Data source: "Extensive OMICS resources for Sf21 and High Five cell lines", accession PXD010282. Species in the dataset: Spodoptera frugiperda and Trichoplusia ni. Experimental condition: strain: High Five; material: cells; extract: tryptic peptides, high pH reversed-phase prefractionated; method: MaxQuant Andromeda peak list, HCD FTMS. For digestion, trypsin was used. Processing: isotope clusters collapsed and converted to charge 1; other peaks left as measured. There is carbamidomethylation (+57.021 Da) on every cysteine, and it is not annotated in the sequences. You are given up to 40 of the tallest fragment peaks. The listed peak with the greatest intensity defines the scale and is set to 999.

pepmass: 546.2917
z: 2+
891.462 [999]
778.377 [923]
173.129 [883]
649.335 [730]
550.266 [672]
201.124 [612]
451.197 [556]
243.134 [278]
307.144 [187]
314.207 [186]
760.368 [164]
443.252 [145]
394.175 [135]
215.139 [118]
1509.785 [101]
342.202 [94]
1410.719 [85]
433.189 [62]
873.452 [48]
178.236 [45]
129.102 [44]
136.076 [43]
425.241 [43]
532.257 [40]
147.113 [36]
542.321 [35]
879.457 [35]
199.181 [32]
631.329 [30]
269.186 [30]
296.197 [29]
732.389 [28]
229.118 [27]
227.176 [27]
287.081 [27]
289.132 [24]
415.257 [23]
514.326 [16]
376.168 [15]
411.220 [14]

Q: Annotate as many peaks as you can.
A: y1 147.113, y2 307.144, y3 394.175, y4 451.197, y5 550.266, y6 649.335, y7 778.377, y8 891.462, b2 201.124, b3 314.207, b4 443.252, b5 542.321, y1-H2O 129.102, y2-H2O 289.132, y3-H2O 376.168, y4-H2O 433.189, y5-H2O 532.257, y6-H2O 631.329, y7-H2O 760.368, y8-H2O 873.452, b3-H2O 296.197, b4-H2O 425.241, a2 173.129, a4 415.257, a5 514.326, internal LL-CO 199.181, internal LE-CO 215.139, internal LL 227.176, internal EV 229.118, internal LE 243.134, internal LEV 342.202

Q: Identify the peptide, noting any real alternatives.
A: {"SLLEVVGSCK": "near certain"}

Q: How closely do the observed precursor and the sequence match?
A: The calculated value is m/z 546.2919, and the resulting error is -0.4 ppm.

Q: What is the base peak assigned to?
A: m/z 891.462 is assigned as y8, that is, the last 8 residues (LEVVGSCK), charge 1+.